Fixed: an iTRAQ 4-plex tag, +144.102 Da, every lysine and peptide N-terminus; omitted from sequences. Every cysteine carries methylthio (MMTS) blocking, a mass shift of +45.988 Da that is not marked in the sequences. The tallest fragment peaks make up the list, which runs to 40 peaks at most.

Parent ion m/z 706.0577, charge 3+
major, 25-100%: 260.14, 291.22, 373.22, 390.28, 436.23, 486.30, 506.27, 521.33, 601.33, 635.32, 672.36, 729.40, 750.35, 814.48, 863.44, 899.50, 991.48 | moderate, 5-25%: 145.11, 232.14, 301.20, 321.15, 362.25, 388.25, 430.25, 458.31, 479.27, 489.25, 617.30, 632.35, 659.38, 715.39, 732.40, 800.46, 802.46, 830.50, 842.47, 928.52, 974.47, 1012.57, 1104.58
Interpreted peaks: y4 (506.27), y5 +E (635.32), y6 +D (750.35), y7 +I (863.44), y8 +Q (991.48), y9 +I (1104.58), b1 +D (260.14), b2 +L (373.22), b3 +I (486.30), b4 +D (601.33), b5 +A (672.36), b6 +G (729.40), b7 +I (842.47), b8 +G (899.50), b9 +I (1012.57), y2-NH3 (321.15), y4-NH3 (489.25), y5-H2O (617.30), y8-NH3 (974.47), a1 (232.14), a3 (458.31), a7 (814.48), whole tag (145.11)
Possible peptides:
  DLIDAGIGIIQIDEPAYR [0.99]
PTMs: only the fixed ones
Elemental formula: C92[13C]3H154N23[15N]O30
Calculated monoisotopic mass: 2115.1334 Da
Explained intensity: 68%
Bonds covered: 14 of 17
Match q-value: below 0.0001
From protein: 5-methyltetrahydropteroyltriglutamate--homocysteine methyltransferase (metE, B5ELU7)
Residues: 616-633
Taxon: Acidithiobacillus ferrooxidans
Precursor neutral mass: 2115.151 Da
Residues whose order the peaks leave open: P15-R18

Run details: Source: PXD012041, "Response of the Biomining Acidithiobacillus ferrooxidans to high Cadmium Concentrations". The biological source of the sample is Acidithiobacillus ferrooxidans ATCC 53993. Enzyme: trypsin. Tandem mass spectra were obtained on TripleTOF 5600.